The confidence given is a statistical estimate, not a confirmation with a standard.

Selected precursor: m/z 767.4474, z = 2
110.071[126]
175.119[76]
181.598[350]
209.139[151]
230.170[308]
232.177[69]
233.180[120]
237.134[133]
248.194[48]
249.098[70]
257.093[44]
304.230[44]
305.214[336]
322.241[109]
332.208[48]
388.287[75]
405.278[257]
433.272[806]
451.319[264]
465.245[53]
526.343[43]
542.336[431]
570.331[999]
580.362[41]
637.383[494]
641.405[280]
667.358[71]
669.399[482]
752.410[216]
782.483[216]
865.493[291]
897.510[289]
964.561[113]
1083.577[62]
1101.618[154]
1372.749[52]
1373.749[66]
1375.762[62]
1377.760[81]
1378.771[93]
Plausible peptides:
  (tmtpro)-QHVIDGEK(tmtpro)	very high
Mods: a TMTpro tag on the N-terminus and a TMTpro tag on K8; Formula: C55[13C]14H114N14[15N]4O20; Calculated monoisotopic mass: 1532.8808 Da; Precursor mass error: -0.4 ppm; Matched intensity: 77%; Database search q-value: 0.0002; Species: Mus musculus; Neutral mass: 1532.880 Da; Order not shown by the fragments: none
Annotation: 451.319 y(1) +K(tmtpro), 580.362 y(2) +E, 637.383 y(3) +G, 752.410 y(4) +D, 865.493 y(5) +I, 964.561 y(6) +V, 1101.618 y(7) +H, 433.272 b(1) +(tmtpro)-Q, 570.331 b(2) +H, 669.399 b(3) +V, 782.483 b(4) +I, 897.510 b(5) +D, 1083.577 b(7) +GE, 405.278 a(1), 542.336 a(2), 641.405 a(3), 209.139 internal-HV-CO, 237.134 internal-HV, 465.245 internal-HVID, 110.071 imm. H, 305.214 intact tag

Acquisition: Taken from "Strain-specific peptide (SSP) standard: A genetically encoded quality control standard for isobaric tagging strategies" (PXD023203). Organism: Mus musculus. Mouse liver proteins digested with trypsin, peptides labelled with TMTpro 16-plex, pooled 1:1 across channels, C18 SPE; Orbitrap Eclipse LC-MS with hrMS2, SPS-MS3 or RTS-MS3 acquisition, with or without FAIMS. Sample conditions: material: liver; mixed channels: liver from 8 mouse strains (129S1/SvImJ, A/J, C57BL/6J, CAST/EiJ, NOD/ShiLtJ, NZO/HlLtJ, PWK/PhJ, WSB/EiJ). enzyme=trypsin. Instrument used: Orbitrap Eclipse. Fragmentation used: HCD.